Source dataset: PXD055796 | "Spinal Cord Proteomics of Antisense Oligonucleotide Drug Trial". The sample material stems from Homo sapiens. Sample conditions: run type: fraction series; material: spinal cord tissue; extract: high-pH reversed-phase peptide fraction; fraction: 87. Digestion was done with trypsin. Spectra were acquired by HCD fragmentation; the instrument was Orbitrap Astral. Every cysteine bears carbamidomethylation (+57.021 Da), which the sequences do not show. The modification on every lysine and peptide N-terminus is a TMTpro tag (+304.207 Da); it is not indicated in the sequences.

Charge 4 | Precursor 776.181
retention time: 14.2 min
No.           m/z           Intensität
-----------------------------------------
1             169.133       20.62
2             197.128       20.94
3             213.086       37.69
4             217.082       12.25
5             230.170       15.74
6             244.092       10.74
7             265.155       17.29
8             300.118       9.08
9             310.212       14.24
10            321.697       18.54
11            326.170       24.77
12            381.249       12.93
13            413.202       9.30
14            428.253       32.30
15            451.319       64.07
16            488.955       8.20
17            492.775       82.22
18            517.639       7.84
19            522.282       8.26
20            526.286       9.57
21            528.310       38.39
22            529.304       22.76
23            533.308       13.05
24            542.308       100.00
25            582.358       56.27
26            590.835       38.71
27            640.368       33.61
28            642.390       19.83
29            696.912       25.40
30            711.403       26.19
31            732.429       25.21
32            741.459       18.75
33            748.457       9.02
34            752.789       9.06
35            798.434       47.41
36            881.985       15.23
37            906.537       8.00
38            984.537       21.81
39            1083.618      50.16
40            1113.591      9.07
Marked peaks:
y1	451.32
y2	582.36
y3	711.40
y4	798.43
b2	529.30
b2^2	265.16
b3	642.39
b3^2	321.70
b4	741.46
b5^2	428.25
b6	984.54
b6^2	492.78
b7	1083.62
b7^2	542.31
b8^2	590.84
b9^2	640.37
b10^2	696.91
b11^2	732.43
b14^2	881.99
b7-18^2	533.31
int. VP-28	169.13
int. VP	197.13
int. PD	213.09
int. SE	217.08
int. NE	244.09
int. SPD	300.12
int. PVL	310.21
int. EVP	326.17
int. PVLA	381.25
int. SPDL	413.20
int. PDLLS	526.29
Candidate: SHLVNEVPVLASPDLLSEVSEMK
ID confidence: 99%
Modified residues: only the fixed ones
Chemical formula: C125[13C]14H231N29[15N]4O43S
Calculated mass: 3100.6975 Da
Bond coverage: 15 of 22
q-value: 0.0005
Organism: Homo sapiens
Order taken from the database: S1-H2, S12-D14, L15-V19